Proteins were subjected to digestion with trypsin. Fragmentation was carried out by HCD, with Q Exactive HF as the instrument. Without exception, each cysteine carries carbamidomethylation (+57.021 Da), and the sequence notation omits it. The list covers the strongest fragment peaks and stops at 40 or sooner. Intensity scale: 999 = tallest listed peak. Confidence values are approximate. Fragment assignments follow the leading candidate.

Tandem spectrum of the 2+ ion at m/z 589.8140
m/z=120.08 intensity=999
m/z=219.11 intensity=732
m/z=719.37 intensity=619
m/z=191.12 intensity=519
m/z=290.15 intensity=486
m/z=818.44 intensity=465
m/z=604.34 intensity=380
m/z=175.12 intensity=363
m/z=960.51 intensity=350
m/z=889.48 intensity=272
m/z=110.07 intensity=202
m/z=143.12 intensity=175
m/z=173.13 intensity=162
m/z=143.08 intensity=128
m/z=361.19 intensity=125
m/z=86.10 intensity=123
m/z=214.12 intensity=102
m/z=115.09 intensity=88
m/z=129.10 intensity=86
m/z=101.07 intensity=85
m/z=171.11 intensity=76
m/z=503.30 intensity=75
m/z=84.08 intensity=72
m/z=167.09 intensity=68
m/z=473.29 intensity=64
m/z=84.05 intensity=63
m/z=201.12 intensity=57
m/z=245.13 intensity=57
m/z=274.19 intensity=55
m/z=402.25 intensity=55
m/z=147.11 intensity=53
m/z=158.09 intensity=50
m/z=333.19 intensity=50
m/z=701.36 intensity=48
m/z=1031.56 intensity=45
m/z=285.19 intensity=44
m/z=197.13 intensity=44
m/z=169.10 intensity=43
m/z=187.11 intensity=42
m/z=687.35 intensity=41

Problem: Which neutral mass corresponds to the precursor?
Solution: 1177.613 Da, the result of (m/z minus 1.00728) times 2.

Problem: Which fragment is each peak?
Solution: immonium Q-NH3 (84.05); immonium Q (101.07); int AA-CO (115.09); immonium F (120.08); int AA (143.08); int AV-CO (143.12); y1-NH3 (158.09); int AV (171.11); y1 (175.12); a2 (191.12); int AAA (214.12); b2 (219.11); y2 (274.19); b3 (290.15); a4 (333.19); b4 (361.19); y3 (402.25); y4 (503.30); y5 (604.34); y6-H2O (701.36); y6 (719.37); y7 (818.44); y8 (889.48); y9 (960.51); y10 (1031.56)

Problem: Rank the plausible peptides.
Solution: FAAAVDTTQVR - 99%

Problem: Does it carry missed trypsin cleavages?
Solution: None present.

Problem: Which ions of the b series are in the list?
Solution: b2, b3 and b4.

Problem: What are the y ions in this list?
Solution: y1, y2, y3, y4, y5, y6, y7, y8, y9 and y10.

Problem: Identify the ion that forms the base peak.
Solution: The signal at m/z 120.08 is annotated immonium F: the immonium ion of phenylalanine.